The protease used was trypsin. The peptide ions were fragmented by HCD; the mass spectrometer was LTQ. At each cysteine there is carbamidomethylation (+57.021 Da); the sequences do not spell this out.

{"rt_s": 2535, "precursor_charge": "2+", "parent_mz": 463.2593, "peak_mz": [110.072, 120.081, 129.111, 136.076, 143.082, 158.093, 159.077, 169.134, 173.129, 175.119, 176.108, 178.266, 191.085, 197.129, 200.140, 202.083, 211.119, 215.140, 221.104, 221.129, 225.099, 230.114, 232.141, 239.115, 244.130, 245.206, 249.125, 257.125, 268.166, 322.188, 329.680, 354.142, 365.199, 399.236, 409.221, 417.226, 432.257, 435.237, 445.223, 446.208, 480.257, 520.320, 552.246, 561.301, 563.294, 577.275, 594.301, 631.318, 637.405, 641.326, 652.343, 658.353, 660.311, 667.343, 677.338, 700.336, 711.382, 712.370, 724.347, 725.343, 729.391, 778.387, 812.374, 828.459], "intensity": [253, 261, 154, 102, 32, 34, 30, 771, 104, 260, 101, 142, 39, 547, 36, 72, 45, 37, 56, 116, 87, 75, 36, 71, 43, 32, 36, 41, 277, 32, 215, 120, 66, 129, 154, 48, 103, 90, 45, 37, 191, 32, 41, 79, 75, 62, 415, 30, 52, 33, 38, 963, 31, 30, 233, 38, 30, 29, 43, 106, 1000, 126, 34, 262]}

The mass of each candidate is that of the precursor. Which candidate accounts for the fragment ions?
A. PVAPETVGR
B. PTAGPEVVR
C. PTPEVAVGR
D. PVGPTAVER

It's A: PVAPETVGR. Matched b and y fragment ions: 11 for A, 3 for B, 3 for C and 5 for D.

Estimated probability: 0.99
Fragment ions:
* 158.093 = y1-NH3
* 169.134 = a2
* 175.119 = y1
* 197.129 = b2
* 232.141 = y2
* 268.166 = b3
* 329.680 = y6++
* 365.199 = y7++
* 432.257 = y4
* 561.301 = y5
* 641.326 = y6-NH3
* 658.353 = y6
* 711.382 = y7-H2O
* 712.370 = y7-NH3
* 729.391 = y7
* 828.459 = y8